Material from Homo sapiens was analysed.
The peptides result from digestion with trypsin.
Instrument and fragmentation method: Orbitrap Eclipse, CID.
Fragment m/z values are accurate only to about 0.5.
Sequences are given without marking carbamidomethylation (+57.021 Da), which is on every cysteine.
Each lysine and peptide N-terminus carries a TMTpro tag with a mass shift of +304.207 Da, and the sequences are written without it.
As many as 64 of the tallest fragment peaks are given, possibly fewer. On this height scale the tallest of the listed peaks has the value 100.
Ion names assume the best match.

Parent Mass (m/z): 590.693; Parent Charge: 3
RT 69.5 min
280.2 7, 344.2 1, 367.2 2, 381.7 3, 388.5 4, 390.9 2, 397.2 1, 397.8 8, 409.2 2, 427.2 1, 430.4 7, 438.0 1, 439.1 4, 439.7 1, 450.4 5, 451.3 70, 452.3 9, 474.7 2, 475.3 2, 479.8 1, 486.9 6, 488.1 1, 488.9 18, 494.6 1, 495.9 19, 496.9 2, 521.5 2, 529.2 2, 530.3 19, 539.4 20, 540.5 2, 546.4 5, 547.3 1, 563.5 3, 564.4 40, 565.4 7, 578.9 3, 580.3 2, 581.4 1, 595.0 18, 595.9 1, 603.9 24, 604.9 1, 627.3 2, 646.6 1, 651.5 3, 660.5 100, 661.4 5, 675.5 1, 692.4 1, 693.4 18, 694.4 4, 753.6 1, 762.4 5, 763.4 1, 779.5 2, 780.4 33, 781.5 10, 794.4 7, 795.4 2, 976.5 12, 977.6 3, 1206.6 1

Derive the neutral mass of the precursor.
The value is 1769.057 Da, the product of (m/z − 1.00728) and 3.

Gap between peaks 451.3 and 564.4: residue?
Gap of 113.1 observed, consistent with residue mass 113.1 for leucine or isoleucine (L/I).

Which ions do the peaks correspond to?
660.5 b10(2+), 451.3 y1, 564.4 y2, 780.4 b5, 603.9 b9(2+) or y8-H2O(2+), 539.4 y7(2+) or b8(2+), 495.9 y6(2+), 530.3 b8-H2O(2+) or y7-H2O(2+), 595.0 b9-H2O(2+), 488.9 b7(2+), 693.4 y3 or b4, 976.5 b7, 781.5 b5 iso1, 452.3 y1 iso1, 397.8 y4(2+), 430.4 b6-H2O(2+), 794.4 y4, 565.4 y2 iso1, 486.9 y6-H2O(2+), 762.4 b5-H2O, 381.7 b5-H2O(2+), 977.6 b7 iso1, 651.5 b10-H2O(2+), 475.3 b2, 795.4 y4 iso1, 763.4 b5-H2O iso1

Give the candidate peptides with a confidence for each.
AVAFSPVTELK (confidence 99%)

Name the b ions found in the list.
b2, b5, b7 and b10.

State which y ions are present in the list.
y1, y2, y4 and y6.